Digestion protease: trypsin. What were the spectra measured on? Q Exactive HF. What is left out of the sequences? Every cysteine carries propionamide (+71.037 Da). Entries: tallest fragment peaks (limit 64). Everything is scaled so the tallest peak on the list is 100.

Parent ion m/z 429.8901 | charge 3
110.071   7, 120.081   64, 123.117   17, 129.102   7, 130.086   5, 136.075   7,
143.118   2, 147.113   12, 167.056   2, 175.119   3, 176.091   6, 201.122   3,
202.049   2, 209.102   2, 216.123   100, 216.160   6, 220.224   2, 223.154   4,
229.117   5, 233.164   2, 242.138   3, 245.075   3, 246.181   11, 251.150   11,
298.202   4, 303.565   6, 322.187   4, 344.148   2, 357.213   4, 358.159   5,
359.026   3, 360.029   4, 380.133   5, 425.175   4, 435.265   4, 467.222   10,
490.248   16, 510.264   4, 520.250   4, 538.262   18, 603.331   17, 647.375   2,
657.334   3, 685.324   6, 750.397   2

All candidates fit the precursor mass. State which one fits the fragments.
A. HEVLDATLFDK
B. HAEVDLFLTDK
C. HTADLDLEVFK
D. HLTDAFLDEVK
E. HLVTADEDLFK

Option D: HLTDAFLDEVK. Matched fragment ions of the b and y series: 1 for A, 2 for B, 4 for C, 9 for D and 2 for E.

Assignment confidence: almost certain, 99%
Fragment ions: 120.081 (immonium F), 538.262 (b5+), 603.331 (y5+), 490.248 (y4+), 147.113 (y1+), 251.150 (b2+), 246.181 (y2+), 467.222 (b4+), 129.102 (y1-H2O+), 110.071 (immonium H), 685.324 (b6+), 130.086 (y1-NH3+), 358.159 (LDE internal), 229.117 (LD internal), 223.154 (a2+), 520.250 (b5-H2O+), 510.264 (a5+), 357.213 (y3-H2O+), 657.334 (a6+), 245.075 (DE internal), 201.122 (LD-CO internal), 750.397 (y6+)